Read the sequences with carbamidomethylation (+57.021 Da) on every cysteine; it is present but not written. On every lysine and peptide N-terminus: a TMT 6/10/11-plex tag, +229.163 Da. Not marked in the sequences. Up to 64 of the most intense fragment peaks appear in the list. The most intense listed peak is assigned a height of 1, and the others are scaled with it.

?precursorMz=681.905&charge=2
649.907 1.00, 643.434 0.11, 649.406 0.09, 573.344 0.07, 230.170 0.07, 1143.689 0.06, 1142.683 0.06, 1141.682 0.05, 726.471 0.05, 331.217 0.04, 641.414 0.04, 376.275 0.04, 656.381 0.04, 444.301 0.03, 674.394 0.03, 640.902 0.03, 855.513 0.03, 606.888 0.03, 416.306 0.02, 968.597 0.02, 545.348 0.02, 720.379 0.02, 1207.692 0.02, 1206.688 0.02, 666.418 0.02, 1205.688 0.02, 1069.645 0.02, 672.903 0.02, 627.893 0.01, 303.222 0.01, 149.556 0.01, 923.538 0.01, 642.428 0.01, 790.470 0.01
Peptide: TIEM(+15.99)PGLK
Probability correct: 99%
Modified residues: oxidation on M4; Cleavages seen: 5 of 7; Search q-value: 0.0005; Protein match: Uncharacterized protein (CTHT_0003710, G0RZP6); Order taken from the database: P5-L7
Peak identities: 230.170: tag ion, 303.222: a1, 331.217: b1, 376.275: y1, 416.306: a2, 444.301: b2, 545.348: a3, 573.344: b3, 643.434: y4, 649.907: p-64(2+), 656.381: b4-64, 672.903: p-18(2+), 720.379: b4, 726.471: y5-64, 790.470: y5, 855.513: y6-64, 923.538: b7-64, 968.597: y7-64

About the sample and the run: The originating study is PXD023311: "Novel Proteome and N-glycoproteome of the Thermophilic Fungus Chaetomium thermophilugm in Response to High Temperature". Organism: Thermochaetoides thermophila. Sample conditions: strain: CGMCC 3.17990; material: mycelium; medium: CCM medium; time: 3 days growth; temperature: 30, 50 and 55 °C mixed in one TMT set; fraction: 5. Digestion was done with trypsin. Mass spectrometer: Q Exactive Plus. Fragmentation method: HCD.